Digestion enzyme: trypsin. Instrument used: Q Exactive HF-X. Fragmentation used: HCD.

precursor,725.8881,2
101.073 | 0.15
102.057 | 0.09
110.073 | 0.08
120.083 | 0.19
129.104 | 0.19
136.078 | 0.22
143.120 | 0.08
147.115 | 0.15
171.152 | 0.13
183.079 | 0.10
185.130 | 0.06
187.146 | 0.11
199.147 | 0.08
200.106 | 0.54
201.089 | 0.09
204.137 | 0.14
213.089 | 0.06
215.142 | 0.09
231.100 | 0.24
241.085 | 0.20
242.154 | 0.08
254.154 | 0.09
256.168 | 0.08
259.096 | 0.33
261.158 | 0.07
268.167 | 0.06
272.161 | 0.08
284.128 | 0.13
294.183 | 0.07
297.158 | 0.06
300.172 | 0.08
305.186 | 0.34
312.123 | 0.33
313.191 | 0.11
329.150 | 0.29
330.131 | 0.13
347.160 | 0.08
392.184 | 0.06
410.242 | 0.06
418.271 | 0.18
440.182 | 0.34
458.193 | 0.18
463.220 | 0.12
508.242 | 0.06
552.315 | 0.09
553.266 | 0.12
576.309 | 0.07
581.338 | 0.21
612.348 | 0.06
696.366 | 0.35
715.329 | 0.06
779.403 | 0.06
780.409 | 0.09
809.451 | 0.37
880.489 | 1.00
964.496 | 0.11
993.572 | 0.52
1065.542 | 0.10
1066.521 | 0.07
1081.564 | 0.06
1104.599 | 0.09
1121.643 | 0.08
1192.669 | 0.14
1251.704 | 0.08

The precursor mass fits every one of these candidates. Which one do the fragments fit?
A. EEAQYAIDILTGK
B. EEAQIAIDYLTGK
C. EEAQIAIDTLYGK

B

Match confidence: 99%
Fragment matches: imm(Q) 101.073 | a1 102.057 | y1-H2O 129.104 | imm(Y) 136.078 | y1 147.115 | internal-EA-H2O 183.079 | internal-IA 185.130 | internal-LT-CO 187.146 | internal-AQ 200.106 | internal-EA 201.089 | y2 204.137 | internal-LT 215.142 | a2 231.100 | b2-H2O 241.085 | internal-QI 242.154 | b2 259.096 | y3 305.186 | b3-H2O 312.123 | internal-AQI 313.191 | internal-EAQ 329.150 | b3 330.131 | internal-IDY 392.184 | y4 418.271 | b4-H2O 440.182 | b4 458.193 | y10-H2O^2 552.315 | b5-H2O 553.266 | y5 581.338 | y6 696.366 | y7 809.451 | y8 880.489 | y9 993.572 | y10-NH3 1104.599 | y10 1121.643 | y11 1192.669